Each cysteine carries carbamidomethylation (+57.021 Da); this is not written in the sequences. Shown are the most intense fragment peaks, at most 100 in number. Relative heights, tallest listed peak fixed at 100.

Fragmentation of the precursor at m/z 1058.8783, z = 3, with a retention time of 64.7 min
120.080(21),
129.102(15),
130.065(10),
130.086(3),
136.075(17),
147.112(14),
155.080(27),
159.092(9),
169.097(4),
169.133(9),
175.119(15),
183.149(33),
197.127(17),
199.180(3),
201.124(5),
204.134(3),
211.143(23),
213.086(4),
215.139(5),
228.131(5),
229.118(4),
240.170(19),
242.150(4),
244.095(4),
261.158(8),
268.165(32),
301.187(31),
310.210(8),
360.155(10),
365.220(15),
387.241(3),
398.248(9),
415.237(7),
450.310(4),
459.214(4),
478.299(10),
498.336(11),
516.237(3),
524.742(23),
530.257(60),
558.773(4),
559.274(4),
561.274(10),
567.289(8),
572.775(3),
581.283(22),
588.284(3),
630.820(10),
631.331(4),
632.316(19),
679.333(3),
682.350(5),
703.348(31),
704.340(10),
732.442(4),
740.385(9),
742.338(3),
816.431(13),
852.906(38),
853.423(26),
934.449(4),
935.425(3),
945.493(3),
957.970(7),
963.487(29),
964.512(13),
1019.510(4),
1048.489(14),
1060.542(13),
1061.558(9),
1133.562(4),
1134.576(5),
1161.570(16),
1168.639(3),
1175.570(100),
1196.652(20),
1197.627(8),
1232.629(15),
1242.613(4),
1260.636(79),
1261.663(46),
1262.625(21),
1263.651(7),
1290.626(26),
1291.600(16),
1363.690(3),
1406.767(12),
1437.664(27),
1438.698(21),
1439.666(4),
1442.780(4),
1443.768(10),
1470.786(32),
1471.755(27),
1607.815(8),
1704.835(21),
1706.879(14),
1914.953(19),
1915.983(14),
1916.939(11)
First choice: QLRPYM[Oxidation]ENIVPLPGIFDPDFIAANQGSR
Confidence in the match: very strong
PTMs: oxidation on M6; Elemental formula: C143H220N38O42S; Error: +5.1 ppm; Share of listed intensity explained: 64%; Cleavages seen: 16 of 27; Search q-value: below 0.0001; Neutral mass: 3173.613 Da; Stretches of unproven order: Q1-L2, P4-E7, P11-L12, P13-I15, P18-D19, N24-S27
Assigned peaks: y(1) 175.119, y(5) 561.274, y(6) 632.316, y(7) 703.348, y(8) 816.431, y(9) 963.487, y(11) 1175.570, y(11) 2+ 588.284, y(12) 1290.626, y(13) 1437.664, y(16) 1704.835, y(16) 2+ 852.906, y(18) 1914.953, y(18) 2+ 957.970, b(2) 242.150, b(3) 398.248, b(7) 934.449, b(8) 1048.489, b(8) 2+ 524.742, b(9) 1161.570, b(9) 2+ 581.283, b(10) 1260.636, b(10) 2+ 630.820, b(12) 1470.786, y(9)-H2O 945.493, b(7)-NH3 2+ 459.214, b(8)-NH3 2+ 516.237, b(9)-NH3 2+ 572.775, b(10)-H2O 1242.613, b(12)-CH4SO 1406.767, b(14)-NH3 1607.815, b(22)-NH3 2+ 1263.651, a(12) 1442.780, internal PG 155.080, internal VP-CO 169.133, internal PL-CO 183.149, internal VP 197.127, internal PL 211.143, internal DP 213.086, internal IF 261.158, internal LPG 268.165, internal IVP 310.210, internal FDP 360.155, internal PLPG 365.220, internal PLPGI 478.299, internal PGIFD 530.257, F immonium 120.080, Y immonium 136.075

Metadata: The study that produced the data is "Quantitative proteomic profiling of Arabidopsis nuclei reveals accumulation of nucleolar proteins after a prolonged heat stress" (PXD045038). The sample under study is from Arabidopsis thaliana. Sample details: strain: Col-0; material: seedling nuclei; time: 15-day-old seedlings; medium: MS medium with 1% sucrose; extract: nuclear protein extract. Proteins were subjected to digestion with trypsin. The mass spectrometer used for acquisition was Q Exactive Plus.